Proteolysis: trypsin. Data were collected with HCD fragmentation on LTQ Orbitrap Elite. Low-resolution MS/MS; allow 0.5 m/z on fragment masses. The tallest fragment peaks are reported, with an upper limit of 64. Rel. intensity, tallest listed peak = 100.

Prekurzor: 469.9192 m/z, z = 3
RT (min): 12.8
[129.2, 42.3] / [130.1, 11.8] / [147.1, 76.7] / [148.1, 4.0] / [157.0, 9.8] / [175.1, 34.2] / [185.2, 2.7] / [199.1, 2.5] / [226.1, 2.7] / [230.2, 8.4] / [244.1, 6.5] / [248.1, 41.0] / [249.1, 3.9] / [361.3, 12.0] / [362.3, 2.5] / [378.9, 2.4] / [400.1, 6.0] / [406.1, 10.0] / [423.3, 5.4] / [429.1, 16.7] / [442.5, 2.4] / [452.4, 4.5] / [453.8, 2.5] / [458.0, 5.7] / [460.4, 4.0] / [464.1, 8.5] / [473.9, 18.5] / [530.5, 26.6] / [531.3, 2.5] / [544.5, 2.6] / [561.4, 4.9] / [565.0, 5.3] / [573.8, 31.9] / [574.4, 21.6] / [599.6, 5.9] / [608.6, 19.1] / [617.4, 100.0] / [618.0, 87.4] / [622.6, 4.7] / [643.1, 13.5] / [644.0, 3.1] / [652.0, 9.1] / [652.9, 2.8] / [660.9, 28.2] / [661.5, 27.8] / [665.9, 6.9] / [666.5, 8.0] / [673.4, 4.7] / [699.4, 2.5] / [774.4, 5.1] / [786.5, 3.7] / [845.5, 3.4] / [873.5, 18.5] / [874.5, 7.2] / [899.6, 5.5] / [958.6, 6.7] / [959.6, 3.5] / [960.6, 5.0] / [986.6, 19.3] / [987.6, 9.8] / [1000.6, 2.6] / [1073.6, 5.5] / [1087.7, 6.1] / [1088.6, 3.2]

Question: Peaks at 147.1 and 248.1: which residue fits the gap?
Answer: The difference is 101.0, which corresponds to threonine (T), residue mass 101.0.

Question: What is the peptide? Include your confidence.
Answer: SSSSINRDTVITK [near certain, 99%]

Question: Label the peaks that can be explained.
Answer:
y11++ 617.4
y1 147.1
y1-H2O 129.2
y2 248.1
b2 175.1
y10++ 573.8
y12++ 660.9
y9++ 530.5
y11-H2O++ or y11-NH3++ 608.6
y8++ 473.9
y3 361.3
b2-H2O 157.0
y12-H2O++ 652.0
precursor-H2O+++ 464.1
y2-H2O 230.2
b3-H2O 244.1
y5 561.4
y4 460.4
y3 isotope 362.3